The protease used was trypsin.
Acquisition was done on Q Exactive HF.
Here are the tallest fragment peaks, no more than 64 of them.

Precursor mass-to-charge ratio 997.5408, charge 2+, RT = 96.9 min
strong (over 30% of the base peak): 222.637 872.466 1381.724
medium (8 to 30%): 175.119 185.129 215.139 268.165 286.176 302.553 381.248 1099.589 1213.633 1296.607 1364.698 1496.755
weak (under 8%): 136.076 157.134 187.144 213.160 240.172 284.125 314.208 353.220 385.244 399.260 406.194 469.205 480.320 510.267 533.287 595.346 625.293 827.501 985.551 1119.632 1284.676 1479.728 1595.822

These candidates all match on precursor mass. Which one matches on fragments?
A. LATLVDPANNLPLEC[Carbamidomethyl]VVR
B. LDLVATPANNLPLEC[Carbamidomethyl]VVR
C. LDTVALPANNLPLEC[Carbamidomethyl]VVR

Option A.

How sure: confident, 99%
Peak identities: 175.12: y1; 533.29: y4; 872.47: y7; 985.55: y8; 1099.59: y9; 1213.63: y10; 1284.68: y11; 1381.72: y12; 1496.76: y13; 1595.82: y14; 185.13: b2; 286.18: b3; 399.26: b4; 1364.70: y12-17; 1479.73: y13-17; 268.17: b3-18; 381.25: b4-18; 480.32: b5-18; 595.35: b6-18; 157.13: a2; 187.14: int. TL-28; 213.16: int. LV; 215.14: int. TL; 284.13: int. DPA; 314.21: int. TLV; 385.24: int. ATLV; 510.27: int. PANNL